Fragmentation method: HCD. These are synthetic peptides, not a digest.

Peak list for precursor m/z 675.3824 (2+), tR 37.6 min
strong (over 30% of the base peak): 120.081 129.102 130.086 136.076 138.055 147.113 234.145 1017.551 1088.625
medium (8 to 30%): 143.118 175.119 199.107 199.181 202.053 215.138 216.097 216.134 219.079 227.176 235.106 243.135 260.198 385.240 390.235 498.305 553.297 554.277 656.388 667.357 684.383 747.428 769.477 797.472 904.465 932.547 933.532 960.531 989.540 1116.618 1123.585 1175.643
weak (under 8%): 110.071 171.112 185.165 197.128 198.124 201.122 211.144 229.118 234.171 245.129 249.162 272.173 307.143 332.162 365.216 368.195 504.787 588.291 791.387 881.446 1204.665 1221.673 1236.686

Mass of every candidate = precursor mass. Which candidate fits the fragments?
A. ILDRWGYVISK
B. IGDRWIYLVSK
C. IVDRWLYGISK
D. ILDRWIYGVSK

D.

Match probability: 99%
Marked peaks: 147.11 -> y1; 234.15 -> y2; 390.24 -> y4; 553.30 -> y5; 504.79 -> y8(2+); 1123.59 -> y9; 1236.69 -> y10; 227.18 -> b2; 498.31 -> b4; 684.38 -> b5; 797.47 -> b6; 960.53 -> b7; 1017.55 -> b8; 1116.62 -> b9; 129.10 -> y1-18; 130.09 -> y1-17; 216.13 -> y2-18; 667.36 -> b5-17; 199.18 -> a2; 656.39 -> a5; 769.48 -> a6; 1088.63 -> a9; 201.12 -> int(LD-28); 229.12 -> int(LD); 136.08 -> imm(Y)